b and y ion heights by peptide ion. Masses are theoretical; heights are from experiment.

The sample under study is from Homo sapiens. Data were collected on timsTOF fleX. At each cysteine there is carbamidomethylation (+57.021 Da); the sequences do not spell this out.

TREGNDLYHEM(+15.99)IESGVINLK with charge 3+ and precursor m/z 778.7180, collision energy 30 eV
(543.752, 46) [b9^2]
(586.392, 95) [y5]
(608.273, 55) [b10^2]
(673.290, 80) [b6]
(681.791, 100) [b11^2]
(693.358, 94) [y12^2]
(1037.979, 71) [b18^2]
(1086.496, 14) [b9]
(1119.608, 62) [y10]

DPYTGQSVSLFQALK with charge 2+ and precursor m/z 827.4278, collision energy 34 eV
(376.150, 79) [b3]
(459.293, 21) [y4]
(477.198, 65) [b4]
(534.219, 9) [b5]
(606.361, 14) [y5]
(662.278, 65) [b6]
(719.445, 59) [y6]
(749.310, 100) [b7]
(806.477, 56) [y7]
(848.378, 9) [b8]
(905.545, 19) [y8]
(935.411, 22) [b9]
(992.578, 53) [y9]
(1048.495, 14) [b10]
(1120.636, 23) [y10]
(1177.658, 52) [y11]
(1195.563, 46) [b11]
(1278.705, 58) [y12]
(1323.622, 54) [b12]
(1441.769, 37) [y13]

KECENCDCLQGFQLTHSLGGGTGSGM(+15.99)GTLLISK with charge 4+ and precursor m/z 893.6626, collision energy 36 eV
(234.145, 58) [y2]
(347.229, 24) [y3]
(418.175, 46) [b3]
(439.754, 45) [y8^2]
(460.313, 39) [y4]
(468.265, 9) [y9^2]
(540.292, 71) [y11^2]
(547.218, 23) [b4]
(548.678, 72) [b8^2]
(573.397, 62) [y5]
(590.816, 74) [y12^2]
(619.326, 63) [y13^2]
(647.837, 70) [y14^2]
(661.261, 44) [b5]
(669.250, 70) [b10^2]
(674.445, 25) [y6]
(676.348, 52) [y15^2]
(697.760, 52) [b11^2]
(731.466, 45) [y7]
(821.292, 9) [b6]
(878.502, 60) [y8]
(935.523, 40) [y9]
(936.319, 36) [b7]
(952.001, 63) [y20^2]
(1016.031, 42) [y21^2]
(1022.555, 68) [y10]
(1079.577, 65) [y11]
(1089.565, 66) [y22^2]
(1096.349, 34) [b8]
(1110.977, 100) [b18^2]
(1118.076, 22) [y23^2]
(1139.488, 56) [b19^2]
(1167.999, 33) [b20^2]
(1182.105, 57) [y24^2]
(1196.509, 45) [b21^2]
(1237.646, 10) [y13]
(1247.033, 43) [b22^2]
(1275.544, 19) [b23^2]
(1319.060, 47) [b24^2]

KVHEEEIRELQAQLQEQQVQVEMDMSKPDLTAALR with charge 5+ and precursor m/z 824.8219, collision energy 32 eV
(359.240, 33) [y3]
(428.748, 65) [y8^2]
(494.272, 60) [b4]
(531.325, 43) [y5]
(575.796, 57) [b9^2]
(632.338, 55) [b10^2]
(644.409, 54) [y6]
(659.345, 70) [y12^2]
(696.367, 60) [b11^2]
(724.865, 41) [y13^2]
(731.886, 53) [b12^2]
(752.357, 40) [b6]
(789.387, 100) [y14^2]
(795.915, 50) [b13^2]
(838.921, 64) [y15^2]
(852.457, 70) [b14^2]
(856.489, 44) [y8]
(902.950, 47) [y16^2]
(916.487, 77) [b15^2]
(952.484, 52) [y17^2]
(981.008, 32) [b16^2]
(984.584, 19) [y9]
(1016.514, 34) [y18^2]
(1045.037, 59) [b17^2]
(1080.543, 68) [y19^2]
(1109.067, 54) [b18^2]
(1145.064, 8) [y20^2]
(1158.601, 55) [b19^2]
(1209.094, 50) [y21^2]
(1222.630, 33) [b20^2]

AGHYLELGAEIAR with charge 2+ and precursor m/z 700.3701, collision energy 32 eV
(359.240, 79) [y3]
(429.188, 31) [b4]
(542.272, 100) [b5]
(616.341, 97) [y6]
(671.315, 37) [b6]
(729.425, 33) [y7]
(784.399, 83) [b7]
(858.468, 45) [y8]
(971.552, 27) [y9]
(1154.584, 37) [b11]
(1271.674, 24) [y11]

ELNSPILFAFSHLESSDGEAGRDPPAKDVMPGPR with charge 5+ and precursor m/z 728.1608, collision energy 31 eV
(243.134, 17) [b2]
(357.177, 21) [b3]
(444.209, 43) [b4]
(582.813, 100) [y11^2]
(640.327, 100) [y12^2]
(654.346, 26) [b6]
(656.355, 46) [y6]
(746.888, 8) [y14^2]
(771.382, 29) [y7]
(782.407, 50) [y15^2]
(799.914, 60) [b14^2]
(899.477, 51) [y8]
(932.952, 52) [y18^2]
(1019.984, 37) [y20^2]
(1067.567, 30) [y10]
(1164.619, 43) [y11]

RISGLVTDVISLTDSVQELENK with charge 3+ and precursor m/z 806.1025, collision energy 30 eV
(390.198, 88) [y3]
(471.274, 21) [b9^2]
(503.282, 40) [y4]
(527.330, 35) [b5]
(527.816, 67) [b10^2]
(571.332, 51) [b11^2]
(626.398, 39) [b6]
(627.874, 56) [b12^2]
(632.325, 18) [y5]
(638.325, 41) [y11^2]
(678.398, 29) [b13^2]
(681.841, 38) [y12^2]
(727.446, 7) [b7]
(735.912, 81) [b14^2]
(760.384, 37) [y6]
(779.428, 40) [b15^2]
(828.962, 31) [b16^2]
(842.473, 38) [b8]
(845.431, 36) [y15^2]
(859.452, 27) [y7]
(892.991, 29) [b17^2]
(941.541, 17) [b9]
(946.484, 23) [y8]
(957.513, 21) [b18^2]
(1014.055, 100) [b19^2]
(1054.625, 38) [b10]
(1061.511, 59) [y9]
(1078.576, 38) [b20^2]
(1141.658, 33) [b11]
(1162.559, 8) [y10]
(1275.643, 13) [y11]
(1362.675, 7) [y12]

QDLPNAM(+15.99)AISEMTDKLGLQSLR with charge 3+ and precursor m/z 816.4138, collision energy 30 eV
(357.177, 64) [b3]
(375.235, 100) [y3]
(673.399, 64) [y6]
(739.388, 84) [y13^2]
(786.483, 13) [y7]
(857.382, 61) [b8]
(916.432, 68) [b17^2]
(1046.032, 70) [y19^2]
(1130.653, 59) [y10]
(1160.088, 39) [y21^2]

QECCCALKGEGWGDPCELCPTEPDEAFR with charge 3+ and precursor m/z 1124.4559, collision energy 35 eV
(522.267, 27) [y4]
(611.264, 26) [y10^2]
(734.347, 49) [y6]
(860.869, 100) [y14^2]
(1061.490, 56) [y9]
(1155.939, 44) [b19^2]
(1221.521, 68) [y10]
(1319.510, 93) [b22^2]